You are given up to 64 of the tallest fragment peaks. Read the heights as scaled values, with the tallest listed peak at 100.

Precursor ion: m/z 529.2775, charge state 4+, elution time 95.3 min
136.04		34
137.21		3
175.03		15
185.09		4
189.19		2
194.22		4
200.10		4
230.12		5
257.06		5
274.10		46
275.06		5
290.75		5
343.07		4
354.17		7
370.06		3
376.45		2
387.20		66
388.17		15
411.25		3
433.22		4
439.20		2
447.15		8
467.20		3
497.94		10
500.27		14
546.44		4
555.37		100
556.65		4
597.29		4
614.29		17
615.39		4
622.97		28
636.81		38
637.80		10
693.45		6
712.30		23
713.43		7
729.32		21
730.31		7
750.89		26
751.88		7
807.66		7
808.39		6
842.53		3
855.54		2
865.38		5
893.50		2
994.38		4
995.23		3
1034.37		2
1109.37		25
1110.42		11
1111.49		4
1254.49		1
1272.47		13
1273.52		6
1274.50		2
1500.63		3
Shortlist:
#1 DTHIRELEDYIDNLLVR: 99%
PTMs: none
Bond coverage: 12 of 16
Species: Mus musculus
Observed mass: 2113.081 Da
Order not fixed by the main ion series: D1-H3, R5-L7
Annotation:
175.03 → y1
274.10 → y2
387.20 → y3
194.22 → y3²⁺
500.27 → y4
614.29 → y5
729.32 → y6
842.53 → y7
354.17 → b3
467.20 → b4
865.38 → b7
433.22 → b7²⁺
994.38 → b8
497.94 → b8²⁺
1109.37 → b9
555.37 → b9²⁺
1272.47 → b10
636.81 → b10²⁺
693.45 → b11²⁺
1500.63 → b12
750.89 → b12²⁺
807.66 → b13²⁺
257.06 → y2-NH3
597.29 → y5-NH3
712.30 → y6-NH3
1254.49 → b10-H2O
136.04 → immonium Y
388.17 → y3 13C
615.39 → y5 13C
713.43 → y6-NH3 13C
730.31 → y6 13C
995.23 → b8 13C
1110.42 → b9 13C
1273.52 → b10 13C

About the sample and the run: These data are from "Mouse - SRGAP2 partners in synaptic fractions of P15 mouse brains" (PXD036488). Sample: Mus musculus. Sample details: strain: Swiss; material: brain synaptic membrane fraction; time: postnatal day 15; extract: co-immunoprecipitation, on-bead tryptic digest. Protein cleavage by trypsin. The instrument was Orbitrap Fusion, and the fragmentation method was HCD. The fragment scans are low resolution (about ±0.5 m/z).